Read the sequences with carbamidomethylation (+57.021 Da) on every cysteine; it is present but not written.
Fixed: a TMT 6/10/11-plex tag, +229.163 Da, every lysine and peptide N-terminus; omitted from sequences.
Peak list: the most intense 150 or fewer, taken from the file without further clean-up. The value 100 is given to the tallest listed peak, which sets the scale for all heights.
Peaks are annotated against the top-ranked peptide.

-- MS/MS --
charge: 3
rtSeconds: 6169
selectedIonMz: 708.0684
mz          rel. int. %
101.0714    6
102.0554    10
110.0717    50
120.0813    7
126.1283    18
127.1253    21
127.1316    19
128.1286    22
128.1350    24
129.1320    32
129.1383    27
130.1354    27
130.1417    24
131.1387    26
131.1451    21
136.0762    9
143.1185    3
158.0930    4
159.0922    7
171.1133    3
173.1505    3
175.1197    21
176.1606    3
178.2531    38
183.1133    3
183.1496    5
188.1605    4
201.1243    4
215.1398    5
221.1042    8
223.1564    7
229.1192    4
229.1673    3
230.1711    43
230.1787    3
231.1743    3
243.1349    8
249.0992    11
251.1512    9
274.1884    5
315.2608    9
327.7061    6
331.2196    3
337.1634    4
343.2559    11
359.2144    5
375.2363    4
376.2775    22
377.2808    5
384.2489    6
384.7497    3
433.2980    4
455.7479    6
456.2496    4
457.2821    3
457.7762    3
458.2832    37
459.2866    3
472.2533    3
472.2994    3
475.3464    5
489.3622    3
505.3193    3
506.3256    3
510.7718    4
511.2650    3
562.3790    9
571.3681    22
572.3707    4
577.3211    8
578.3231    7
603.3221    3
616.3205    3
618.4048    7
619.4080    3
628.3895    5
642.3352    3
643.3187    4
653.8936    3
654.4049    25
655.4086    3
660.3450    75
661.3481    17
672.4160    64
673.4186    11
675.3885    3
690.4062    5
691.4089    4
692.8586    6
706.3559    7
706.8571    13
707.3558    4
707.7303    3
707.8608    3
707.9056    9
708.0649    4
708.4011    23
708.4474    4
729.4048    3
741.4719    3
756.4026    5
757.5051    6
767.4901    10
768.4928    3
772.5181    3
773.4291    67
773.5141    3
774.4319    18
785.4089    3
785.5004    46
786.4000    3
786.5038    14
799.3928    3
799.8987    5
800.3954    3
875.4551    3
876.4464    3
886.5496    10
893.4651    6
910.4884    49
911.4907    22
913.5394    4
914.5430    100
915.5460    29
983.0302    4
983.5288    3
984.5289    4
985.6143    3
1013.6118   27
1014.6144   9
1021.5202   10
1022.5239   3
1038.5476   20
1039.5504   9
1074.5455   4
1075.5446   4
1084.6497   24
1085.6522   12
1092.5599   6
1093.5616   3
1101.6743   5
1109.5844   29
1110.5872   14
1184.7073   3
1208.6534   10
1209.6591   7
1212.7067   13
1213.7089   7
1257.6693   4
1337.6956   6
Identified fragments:
175.1197: y1 +R
274.1884: y2 +V
375.2363: y3 +T
603.3221: y5 +NN
660.3450: y6 +G
773.4291: y7 +L
910.4884: y8 +H
455.7479: y8++
1038.5476: y9 +Q
1109.5844: y10 +A
1208.6534: y11 +V
1337.6956: y12 +E
343.2559: b1 +I
458.2832: b2 +D
571.3681: b3 +L
672.4160: b4 +T
785.5004: b5 +L
914.5430: b6 +E
1013.6118: b7 +V
1084.6497: b8 +A
1212.7067: b9 +Q
675.3885: b10++ +H
158.0930: y1-NH3
472.2533: y4-NH3
642.3352: y6-H2O
643.3187: y6-NH3
756.4026: y7-NH3
893.4651: y8-NH3
1021.5202: y9-NH3
510.7718: y9-H2O++
511.2650: y9-NH3++
1092.5599: y10-NH3
654.4049: b4-H2O
767.4901: b5-H2O
315.2608: a1
757.5051: a5
886.5496: a6
985.6143: a7
1184.7073: a9
708.0649: p+++
143.1185: int VA-CO
171.1133: int VA
183.1133: int TV-H2O
201.1243: int TV
215.1398: int LT
223.1564: int HL-CO
229.1192: int DL
243.1349: int LE
251.1512: int HL
337.1634: int AQH
101.0714: imm(Q)
102.0554: imm(E)
110.0717: imm(H)
230.1711: intact tag
126.1283: tag reporter
127.1253: tag reporter
127.1316: tag reporter
128.1286: tag reporter
128.1350: tag reporter
129.1320: tag reporter
129.1383: tag reporter
130.1354: tag reporter
130.1417: tag reporter
131.1387: tag reporter
131.1451: tag reporter
231.1743: intact tag isotope
456.2496: y8++ isotope
459.2866: b2 isotope
572.3707: b3 isotope
655.4086: b4-H2O isotope
661.3481: y6 isotope
673.4186: b4 isotope
768.4928: b5-H2O isotope
774.4319: y7 isotope
786.5038: b5 isotope
911.4907: y8 isotope
915.5460: b6 isotope
1014.6144: b7 isotope
1022.5239: y9-NH3 isotope
1039.5504: y9 isotope
1085.6522: b8 isotope
1093.5616: y10-NH3 isotope
1110.5872: y10 isotope
1209.6591: y11 isotope
1213.7089: b9 isotope
Suggested sequence: IDLTLEVAQHLGNNTVR
Probability correct: 99%
Chemical formula: C89[13C]4H157N26[15N]O29
Monoisotopic mass: 2121.1745 Da
Explained intensity: 79%
From protein: ATP synthase subunit beta (atpD, B8FZ34)

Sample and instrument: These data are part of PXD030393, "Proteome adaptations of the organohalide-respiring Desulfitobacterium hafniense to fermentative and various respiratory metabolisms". The biological source of the sample is Desulfitobacterium hafniense DCB-2. Sample details: strain: DCB-2; material: cells; extract: OFF-Gel peptide fraction; fraction: 02. Digestion protease: trypsin. Recorded with HCD fragmentation (instrument: Orbitrap Fusion Lumos).